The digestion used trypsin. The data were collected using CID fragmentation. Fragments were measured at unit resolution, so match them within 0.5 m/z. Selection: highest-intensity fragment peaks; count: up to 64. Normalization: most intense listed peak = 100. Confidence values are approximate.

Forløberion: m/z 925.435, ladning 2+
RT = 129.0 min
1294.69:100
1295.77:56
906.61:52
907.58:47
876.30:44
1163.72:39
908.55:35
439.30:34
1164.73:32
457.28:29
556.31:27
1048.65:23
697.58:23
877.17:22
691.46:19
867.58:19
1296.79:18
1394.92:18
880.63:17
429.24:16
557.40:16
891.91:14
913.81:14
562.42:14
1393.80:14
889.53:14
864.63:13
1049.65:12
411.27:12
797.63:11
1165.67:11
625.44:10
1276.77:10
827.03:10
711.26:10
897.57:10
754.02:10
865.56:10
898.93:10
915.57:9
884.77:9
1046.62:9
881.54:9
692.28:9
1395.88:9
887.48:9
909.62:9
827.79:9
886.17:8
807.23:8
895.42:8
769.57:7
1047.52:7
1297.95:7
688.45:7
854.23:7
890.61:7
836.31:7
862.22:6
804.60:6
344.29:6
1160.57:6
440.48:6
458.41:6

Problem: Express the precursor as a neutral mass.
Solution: A neutral mass of 1848.855 Da follows from (m/z − 1.00728) × 2.

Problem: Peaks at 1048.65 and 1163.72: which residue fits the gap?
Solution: Here the gap is 115.07, a match for aspartate (D) with its residue mass of 115.03.

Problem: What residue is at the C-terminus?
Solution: K, that is, lysine.

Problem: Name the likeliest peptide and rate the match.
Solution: C[Pyro-carbamidomethyl]LSLVMDDEIESEAKK
Certainty: 0.90

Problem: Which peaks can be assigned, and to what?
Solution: 562.42 is y5, 691.46 is y6, 804.60 is y7, 1048.65 is y9, 1163.72 is y10, 1294.69 is y11, 1393.80 is y12, 697.58 is y12++, 754.02 is y13++, 797.63 is y14++, 854.23 is y15++, 344.29 is b3, 457.28 is b4, 556.31 is b5, 1046.62 is b9, 915.57 is y8-H2O, 688.45 is y12-H2O++, 439.30 is b4-H2O, 429.24 is a4, 440.48 is b4-H2O isotope, 692.28 is y6 isotope, 1047.52 is b9 isotope, 1049.65 is y9 isotope, 1164.73 is y10 isotope, 1295.77 is y11 isotope

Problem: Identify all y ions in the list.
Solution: y5, y6, y7, y9, y10, y11, y12, y13, y14 and y15.

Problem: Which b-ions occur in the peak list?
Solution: b3, b4, b5 and b9.

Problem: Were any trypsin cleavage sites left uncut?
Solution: 1, located after K15.

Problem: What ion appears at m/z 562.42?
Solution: For m/z 562.42, the assignment is y5: the last 5 residues (SEAKK), charge 1+.